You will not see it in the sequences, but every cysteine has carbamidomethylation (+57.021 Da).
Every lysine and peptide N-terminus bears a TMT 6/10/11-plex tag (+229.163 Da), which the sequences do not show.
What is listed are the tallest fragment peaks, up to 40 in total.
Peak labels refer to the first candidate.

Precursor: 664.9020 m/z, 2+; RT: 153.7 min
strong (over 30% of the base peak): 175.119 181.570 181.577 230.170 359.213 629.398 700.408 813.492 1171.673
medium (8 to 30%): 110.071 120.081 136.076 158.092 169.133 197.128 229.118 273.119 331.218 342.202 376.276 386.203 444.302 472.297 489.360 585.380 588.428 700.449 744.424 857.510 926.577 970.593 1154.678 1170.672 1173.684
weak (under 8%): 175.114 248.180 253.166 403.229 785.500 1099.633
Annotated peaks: 700.41 -> b4, 175.12 -> y1, 230.17 -> intact tag, 629.40 -> y5, 359.21 -> b1, 813.49 -> b5, 331.22 -> a1, 926.58 -> b6, 342.20 -> int(VLE), 229.12 -> int(LD), 970.59 -> y8, 273.12 -> y2-NH3, 386.20 -> y3-NH3, 158.09 -> y1-NH3, 1154.68 -> b8, 785.50 -> a5, 403.23 -> y3
Peptide call: EVLELLLDR (prob. 75%); ELVELLLDR (prob. 25%)

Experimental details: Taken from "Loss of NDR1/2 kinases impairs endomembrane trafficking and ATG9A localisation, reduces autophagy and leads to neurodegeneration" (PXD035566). Origin (species): Mus musculus. The enzyme used for digestion was trypsin. How were the spectra acquired? On Orbitrap Eclipse, using HCD.